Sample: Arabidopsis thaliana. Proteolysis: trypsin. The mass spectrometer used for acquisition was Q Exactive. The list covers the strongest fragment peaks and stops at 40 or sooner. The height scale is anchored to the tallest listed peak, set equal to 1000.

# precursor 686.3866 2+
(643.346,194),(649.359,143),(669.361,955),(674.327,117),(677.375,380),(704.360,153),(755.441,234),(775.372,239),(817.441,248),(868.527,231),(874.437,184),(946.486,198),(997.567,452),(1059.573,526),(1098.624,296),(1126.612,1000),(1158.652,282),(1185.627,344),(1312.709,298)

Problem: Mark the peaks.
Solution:
- y6, 704.360
- y7 +L, 817.441
- y8 +E, 946.486
- y9 +L, 1059.573
- y10 +V, 1158.652
- b6, 755.441
- b7 +L, 868.527
- b8 +E, 997.567
- b9 +E, 1126.612
- a9, 1098.624
- parent-H2O(2+), 677.375

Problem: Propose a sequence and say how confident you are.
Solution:
1) (cam)-RVLELSLEEAR (confidence 85%)

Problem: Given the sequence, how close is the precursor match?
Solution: Calculation gives m/z 686.3832, hence an error of +5.0 ppm.

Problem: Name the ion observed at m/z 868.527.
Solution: Ion: b7. m/z: 868.527. Corresponds to the first 7 residues (RVLELSL), charge 1+.